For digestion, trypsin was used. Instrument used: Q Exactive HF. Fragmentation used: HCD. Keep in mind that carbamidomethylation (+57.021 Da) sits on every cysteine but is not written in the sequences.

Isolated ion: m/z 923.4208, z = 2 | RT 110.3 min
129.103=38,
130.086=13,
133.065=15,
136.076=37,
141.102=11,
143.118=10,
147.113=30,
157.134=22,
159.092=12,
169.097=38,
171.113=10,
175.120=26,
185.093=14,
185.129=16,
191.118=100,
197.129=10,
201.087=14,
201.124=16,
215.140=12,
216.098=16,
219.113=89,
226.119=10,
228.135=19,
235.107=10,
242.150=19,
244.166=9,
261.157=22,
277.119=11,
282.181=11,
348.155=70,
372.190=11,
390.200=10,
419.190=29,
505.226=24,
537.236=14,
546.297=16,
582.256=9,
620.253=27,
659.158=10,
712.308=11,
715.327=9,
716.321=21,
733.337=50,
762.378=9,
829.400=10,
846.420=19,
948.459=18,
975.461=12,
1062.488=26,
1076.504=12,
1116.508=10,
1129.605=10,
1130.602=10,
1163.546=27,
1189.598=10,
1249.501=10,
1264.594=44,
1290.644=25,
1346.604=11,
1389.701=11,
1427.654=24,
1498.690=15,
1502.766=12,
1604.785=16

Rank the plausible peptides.
AFEAYTTSEILDDENK
Assignment confidence: high, 90%

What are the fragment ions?
147.113,y1
261.157,y2
390.200,y3
505.226,y4
620.253,y5
733.337,y6
846.420,y7
975.461,y8
1062.488,y9
1163.546,y10
1264.594,y11
1427.654,y12
1498.690,y13
219.113,b2
348.155,b3
419.190,b4
582.256,b5
129.103,y1-18
130.086,y1-17
372.190,y3-18
715.327,y6-18
829.400,y7-17
191.118,a2
201.087,internal-EA
235.107,internal-AY
277.119,internal-FE
136.076,Imm-Y

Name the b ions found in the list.
b2, b3, b4 and b5.

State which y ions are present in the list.
y1, y2, y3, y4, y5, y6, y7, y8, y9, y10, y11, y12 and y13.

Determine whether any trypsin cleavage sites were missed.
No site was missed.

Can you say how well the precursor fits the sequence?
The mass error is -2.5 ppm, as the calculated m/z is 923.4231.